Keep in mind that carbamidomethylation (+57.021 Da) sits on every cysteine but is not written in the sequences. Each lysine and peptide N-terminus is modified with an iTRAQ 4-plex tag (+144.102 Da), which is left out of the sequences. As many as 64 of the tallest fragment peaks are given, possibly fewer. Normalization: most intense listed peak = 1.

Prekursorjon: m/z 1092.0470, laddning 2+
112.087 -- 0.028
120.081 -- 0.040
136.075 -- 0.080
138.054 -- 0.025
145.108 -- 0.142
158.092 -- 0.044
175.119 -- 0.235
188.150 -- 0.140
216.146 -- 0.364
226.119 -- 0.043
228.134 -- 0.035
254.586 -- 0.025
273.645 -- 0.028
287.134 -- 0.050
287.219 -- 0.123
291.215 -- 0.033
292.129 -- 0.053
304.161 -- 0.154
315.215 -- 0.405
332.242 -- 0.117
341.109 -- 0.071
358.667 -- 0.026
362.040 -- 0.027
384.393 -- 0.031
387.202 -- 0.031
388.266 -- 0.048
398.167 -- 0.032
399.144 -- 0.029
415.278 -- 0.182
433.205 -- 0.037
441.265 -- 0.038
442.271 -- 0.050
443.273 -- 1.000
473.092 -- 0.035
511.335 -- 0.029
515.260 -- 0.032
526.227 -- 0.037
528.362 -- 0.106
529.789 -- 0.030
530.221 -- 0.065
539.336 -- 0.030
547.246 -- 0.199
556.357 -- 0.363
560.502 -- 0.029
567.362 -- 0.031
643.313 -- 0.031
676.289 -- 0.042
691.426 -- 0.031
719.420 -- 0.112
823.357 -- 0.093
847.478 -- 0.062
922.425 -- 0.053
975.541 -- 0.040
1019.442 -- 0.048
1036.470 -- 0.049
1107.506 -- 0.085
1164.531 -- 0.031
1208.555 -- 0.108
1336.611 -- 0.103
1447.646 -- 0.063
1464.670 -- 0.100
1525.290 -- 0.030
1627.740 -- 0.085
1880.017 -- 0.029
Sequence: AVQLYQQTANVFENEER
Conf.: 99%
Other contenders: nothing close
Modified residues: only the fixed ones
Formula: C92[13C]3H147N26[15N]O32
Theoretical neutral mass: 2182.0776 Da
Share of listed intensity explained: 83%
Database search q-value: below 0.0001
Precursor neutral mass: 2182.079 Da
Peaks accounted for:
112.087 -- 0.028 immonium R-NH3
120.081 -- 0.040 immonium F
136.075 -- 0.080 immonium Y
138.054 -- 0.025 unknown
145.108 -- 0.142 whole tag
158.092 -- 0.044 y_1-NH3
175.119 -- 0.235 y_1
188.150 -- 0.140 a_1
216.146 -- 0.364 b_1
226.119 -- 0.043 unknown
228.134 -- 0.035 internal VQ
254.586 -- 0.025 unknown
273.645 -- 0.028 unknown
287.134 -- 0.050 y_2-NH3
287.219 -- 0.123 a_2
291.215 -- 0.033 unknown
292.129 -- 0.053 internal YQ
304.161 -- 0.154 y_2
315.215 -- 0.405 b_2
332.242 -- 0.117 unknown
341.109 -- 0.071 unknown
358.667 -- 0.026 unknown
362.040 -- 0.027 unknown
384.393 -- 0.031 unknown
387.202 -- 0.031 unknown
388.266 -- 0.048 unknown
398.167 -- 0.032 unknown
399.144 -- 0.029 unknown
415.278 -- 0.182 a_3
433.205 -- 0.037 y_3
441.265 -- 0.038 unknown
442.271 -- 0.050 unknown
443.273 -- 1.000 b_3
473.092 -- 0.035 unknown
511.335 -- 0.029 unknown
515.260 -- 0.032 unknown
526.227 -- 0.037 unknown
528.362 -- 0.106 a_4
529.789 -- 0.030 unknown
530.221 -- 0.065 y_4-NH3
539.336 -- 0.030 b_4-NH3
547.246 -- 0.199 y_4
556.357 -- 0.363 b_4
560.502 -- 0.029 unknown
567.362 -- 0.031 unknown
643.313 -- 0.031 unknown
676.289 -- 0.042 y_5
691.426 -- 0.031 a_5
719.420 -- 0.112 b_5
823.357 -- 0.093 y_6
847.478 -- 0.062 b_6
922.425 -- 0.053 y_7
975.541 -- 0.040 b_7
1019.442 -- 0.048 y_8-NH3
1036.470 -- 0.049 y_8
1107.506 -- 0.085 y_9
1164.531 -- 0.031 unknown
1208.555 -- 0.108 y_10
1336.611 -- 0.103 y_11
1447.646 -- 0.063 y_12-NH3
1464.670 -- 0.100 y_12
1525.290 -- 0.030 unknown
1627.740 -- 0.085 y_13
1880.017 -- 0.029 unknown

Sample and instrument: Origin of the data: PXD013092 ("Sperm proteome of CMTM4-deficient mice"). Species: Mus musculus. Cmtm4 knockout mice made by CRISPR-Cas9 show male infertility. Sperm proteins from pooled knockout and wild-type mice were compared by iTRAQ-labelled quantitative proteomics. Proteolysis was carried out with trypsin. Measurements were performed with Q Exactive as the instrument.